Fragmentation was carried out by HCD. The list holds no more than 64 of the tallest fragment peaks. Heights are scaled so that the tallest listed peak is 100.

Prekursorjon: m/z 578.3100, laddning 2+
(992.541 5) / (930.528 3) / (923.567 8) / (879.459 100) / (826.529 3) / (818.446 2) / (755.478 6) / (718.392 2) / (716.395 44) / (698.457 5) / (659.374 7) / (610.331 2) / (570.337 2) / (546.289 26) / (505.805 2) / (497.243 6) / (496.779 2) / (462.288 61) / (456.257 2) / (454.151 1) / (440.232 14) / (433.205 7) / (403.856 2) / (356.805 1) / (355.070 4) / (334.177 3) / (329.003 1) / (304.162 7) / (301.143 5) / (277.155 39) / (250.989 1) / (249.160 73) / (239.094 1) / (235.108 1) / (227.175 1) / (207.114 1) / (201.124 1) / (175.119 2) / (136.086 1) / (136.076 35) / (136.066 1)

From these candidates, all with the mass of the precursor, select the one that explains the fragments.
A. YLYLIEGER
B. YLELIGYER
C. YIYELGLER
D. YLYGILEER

Candidate D: YLYGILEER.

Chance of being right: 90%
Marked peaks: 175.119 y1 +R | 304.162 y2 +E | 433.205 y3 +E | 546.289 y4 +L | 659.374 y5 +I | 716.395 y6 +G | 879.459 y7 +Y | 440.232 y7++ | 992.541 y8 +L | 496.779 y8++ | 277.155 b2 +YL | 497.243 b4 +YG | 610.331 b5 +I | 249.160 a2 | 227.175 internal-IL | 334.177 internal-LYG | 136.076 immonium Y